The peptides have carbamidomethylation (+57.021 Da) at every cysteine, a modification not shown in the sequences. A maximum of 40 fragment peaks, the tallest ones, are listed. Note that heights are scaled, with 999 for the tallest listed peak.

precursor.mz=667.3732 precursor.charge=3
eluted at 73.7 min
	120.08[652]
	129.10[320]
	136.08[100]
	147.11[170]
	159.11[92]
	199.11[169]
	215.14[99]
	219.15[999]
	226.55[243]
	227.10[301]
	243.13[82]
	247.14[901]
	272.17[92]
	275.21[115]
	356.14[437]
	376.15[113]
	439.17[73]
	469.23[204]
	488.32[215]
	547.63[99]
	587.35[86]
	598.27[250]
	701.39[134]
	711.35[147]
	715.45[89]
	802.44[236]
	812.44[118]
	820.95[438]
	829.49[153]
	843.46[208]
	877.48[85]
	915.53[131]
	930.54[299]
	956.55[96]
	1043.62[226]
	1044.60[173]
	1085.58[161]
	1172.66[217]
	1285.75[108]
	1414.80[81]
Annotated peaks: 120.08 F immonium; 129.10 y1-H2O; 147.11 y1; 199.11 int PE-CO; 215.14 int LT; 219.15 a2; 227.10 int PE; 243.13 int EL; 247.14 b2; 275.21 y2; 356.14 int PEE; 469.23 int IPEE; 547.63 y14+++; 598.27 int PEELE; 711.35 int PEELEL; 715.45 y6; 812.44 y14-NH3++; 820.95 y14++; 829.49 y7; 877.48 y15++; 930.54 y8; 1043.62 y9; 1172.66 y10; 1285.75 y11
Rank 1: FVIPEELELTNAQQIKK, high
PTMs: none
Chemical formula: C91H150N22O28
Calculated monoisotopic mass: 1999.0990 Da
Mass error: -0.6 ppm
Bonds covered: 10 of 16
Protein: Anti-sigma factor antagonist (Ferpe_0996, H9UC62)
Location: 12-28

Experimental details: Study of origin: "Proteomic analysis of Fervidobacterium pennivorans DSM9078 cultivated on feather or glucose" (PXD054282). The sample analysed here came from Fervidobacterium pennivorans DSM 9078. Experimental condition: strain: DSM 9078; genome: CP003260. enzyme=trypsin. Data acquired on Orbitrap Exploris 480.